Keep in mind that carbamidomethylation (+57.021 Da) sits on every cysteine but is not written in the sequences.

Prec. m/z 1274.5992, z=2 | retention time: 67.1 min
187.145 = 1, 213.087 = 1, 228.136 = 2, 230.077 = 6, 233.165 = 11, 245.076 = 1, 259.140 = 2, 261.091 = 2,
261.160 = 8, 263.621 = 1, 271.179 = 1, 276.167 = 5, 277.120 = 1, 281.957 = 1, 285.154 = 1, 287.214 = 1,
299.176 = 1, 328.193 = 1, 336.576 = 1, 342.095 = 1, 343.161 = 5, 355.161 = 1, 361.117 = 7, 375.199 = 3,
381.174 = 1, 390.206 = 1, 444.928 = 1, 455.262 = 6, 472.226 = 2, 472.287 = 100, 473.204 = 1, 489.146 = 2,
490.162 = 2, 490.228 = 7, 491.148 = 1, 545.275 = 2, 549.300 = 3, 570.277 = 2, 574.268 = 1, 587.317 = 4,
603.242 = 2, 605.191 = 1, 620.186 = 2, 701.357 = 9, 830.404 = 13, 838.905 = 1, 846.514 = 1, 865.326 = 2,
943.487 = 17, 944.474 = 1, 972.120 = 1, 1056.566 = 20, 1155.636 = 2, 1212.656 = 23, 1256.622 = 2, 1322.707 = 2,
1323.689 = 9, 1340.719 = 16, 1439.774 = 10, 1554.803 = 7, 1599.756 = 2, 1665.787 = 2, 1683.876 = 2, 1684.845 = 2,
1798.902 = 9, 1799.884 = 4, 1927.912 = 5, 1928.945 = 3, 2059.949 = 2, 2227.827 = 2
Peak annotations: 213.087: int. DP | 228.136: int. LN | 230.077: int. ND | 233.165: a(2) | 245.076: int. ED | 259.140: y(2)-NH3 | 261.091: int. ME | 261.160: b(2) | 276.167: y(2) | 285.154: int. VQG | 343.161: int. LND | 361.117: int. NDM | 375.199: b(3) | 455.262: y(4)-NH3 | 472.226: b(4)-H2O | 472.287: y(4) | 473.204: b(4)-NH3 | 489.146: int. EDED | 490.162: int. NDME | 490.228: b(4) | 570.277: y(5)-NH3 | 587.317: y(5) | 701.357: y(6) | 830.404: y(7) | 865.326: b(7) | 943.487: y(8) | 1056.566: y(9) | 1155.636: y(10) | 1212.656: y(11) | 1322.707: y(12)-H2O | 1323.689: y(12)-NH3 | 1340.719: y(12) | 1439.774: y(13) | 1554.803: y(14) | 1683.876: y(15) | 1798.902: y(16) | 1927.912: y(17)
Possible sequences: {"FLNDMEDEDVQGVLLENDPVTR": "99%"}
Modifications: none
Calculated monoisotopic mass: 2547.1799 Da
Mass error: +1.5 ppm
Intensity explained: 86%
Cleavages seen: 18 of 21
Residues whose order the peaks leave open: F1-L2, P19-V20, T21-R22

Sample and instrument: The sample under study is from Leishmania mexicana MHOM/GT/2001/U1103. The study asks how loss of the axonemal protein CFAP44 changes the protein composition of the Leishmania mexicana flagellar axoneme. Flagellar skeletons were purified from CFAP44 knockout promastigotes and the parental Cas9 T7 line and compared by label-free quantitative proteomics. The proteins underwent trypsin digestion. Recorded with HCD fragmentation (instrument: Q Exactive).